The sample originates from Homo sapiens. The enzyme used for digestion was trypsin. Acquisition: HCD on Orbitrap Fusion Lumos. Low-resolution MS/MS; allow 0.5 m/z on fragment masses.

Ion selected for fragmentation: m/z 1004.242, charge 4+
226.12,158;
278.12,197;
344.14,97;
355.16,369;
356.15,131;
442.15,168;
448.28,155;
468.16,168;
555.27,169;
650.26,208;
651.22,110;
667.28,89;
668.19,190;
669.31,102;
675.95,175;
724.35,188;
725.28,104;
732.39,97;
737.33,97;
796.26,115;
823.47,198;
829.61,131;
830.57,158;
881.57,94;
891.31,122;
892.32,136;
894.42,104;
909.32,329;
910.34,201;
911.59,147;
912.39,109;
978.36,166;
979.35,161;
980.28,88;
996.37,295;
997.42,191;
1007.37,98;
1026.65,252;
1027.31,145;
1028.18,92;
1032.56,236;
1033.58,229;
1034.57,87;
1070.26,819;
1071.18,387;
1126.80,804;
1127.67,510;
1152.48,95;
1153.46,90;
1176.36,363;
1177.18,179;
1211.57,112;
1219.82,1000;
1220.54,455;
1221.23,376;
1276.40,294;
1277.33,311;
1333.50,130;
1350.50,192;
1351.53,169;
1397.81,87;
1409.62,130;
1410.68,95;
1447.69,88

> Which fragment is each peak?
278.12 -> y2, 448.28 -> y4, 724.35 -> y6, 823.47 -> y7, 894.42 -> y8, 1152.48 -> y10, 1409.62 -> y12, 1026.65 -> y18 2+, 1070.26 -> y19 2+, 1126.80 -> y20 2+, 1176.36 -> y21 2+, 1219.82 -> y22 2+, 1276.40 -> y23 2+, 668.19 -> b5, 796.26 -> b6, 909.32 -> b7, 996.37 -> b8, 1350.50 -> b11, 650.26 -> b5-H2O, 891.31 -> b7-H2O, 892.32 -> b7-NH3, 978.36 -> b8-H2O, 1333.50 -> b11-NH3, 651.22 -> b5-H2O M+1, 669.31 -> b5 M+1, 725.28 -> y6 M+1, 910.34 -> b7 M+1, 997.42 -> b8 M+1, 1351.53 -> b11 M+1, 1410.68 -> y12 M+1

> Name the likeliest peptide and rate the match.
EEDFM[+15.9949]QLSPQELISVISNDSLNVEKEEAVFEAVMK (0.99)

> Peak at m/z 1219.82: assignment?
The identity of the m/z 1219.82 peak is y22 2+: the last 22 residues (SVISNDSLNVEKEEAVFEAVMK), charge 2+.

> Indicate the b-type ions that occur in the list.
b5, b6, b7, b8 and b11.

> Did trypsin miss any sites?
1 in total, after K25.